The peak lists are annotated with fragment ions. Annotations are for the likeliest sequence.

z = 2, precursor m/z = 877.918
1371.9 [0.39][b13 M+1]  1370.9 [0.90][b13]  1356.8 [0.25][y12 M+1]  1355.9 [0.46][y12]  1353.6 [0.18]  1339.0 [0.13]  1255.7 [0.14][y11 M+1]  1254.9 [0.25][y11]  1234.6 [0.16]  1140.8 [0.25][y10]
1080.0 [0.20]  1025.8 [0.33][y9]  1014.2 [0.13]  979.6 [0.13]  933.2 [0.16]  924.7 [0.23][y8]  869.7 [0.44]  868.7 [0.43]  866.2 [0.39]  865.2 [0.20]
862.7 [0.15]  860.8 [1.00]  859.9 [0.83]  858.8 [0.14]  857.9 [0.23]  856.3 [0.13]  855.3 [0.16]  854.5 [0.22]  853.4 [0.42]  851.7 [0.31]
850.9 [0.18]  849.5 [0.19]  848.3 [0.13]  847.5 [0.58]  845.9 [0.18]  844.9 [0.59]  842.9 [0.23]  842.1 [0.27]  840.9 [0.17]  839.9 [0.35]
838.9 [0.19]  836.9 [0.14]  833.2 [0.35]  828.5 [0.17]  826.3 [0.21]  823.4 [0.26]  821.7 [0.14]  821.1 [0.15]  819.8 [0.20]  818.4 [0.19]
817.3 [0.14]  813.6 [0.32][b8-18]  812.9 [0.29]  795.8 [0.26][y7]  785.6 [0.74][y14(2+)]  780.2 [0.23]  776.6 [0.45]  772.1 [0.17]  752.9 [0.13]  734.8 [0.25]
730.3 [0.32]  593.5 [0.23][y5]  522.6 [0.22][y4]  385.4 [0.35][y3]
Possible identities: {"NATLTNDTESDAHPIR": "99%"}
Molecular formula: C71H115N23O29
Share of listed intensity explained: 29%
Bonds covered: 10 of 15
Measured neutral mass: 1753.821 Da
Order not fixed by the main ion series: N1-A2, T3-L4, S10-D11, P14-R16

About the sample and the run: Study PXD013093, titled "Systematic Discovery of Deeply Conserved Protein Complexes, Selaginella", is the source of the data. The specimen is from Selaginella moellendorffii. Digested with trypsin. For these measurements the instrument was Orbitrap Fusion Lumos. The fragment scans are low resolution (about ±0.5 m/z).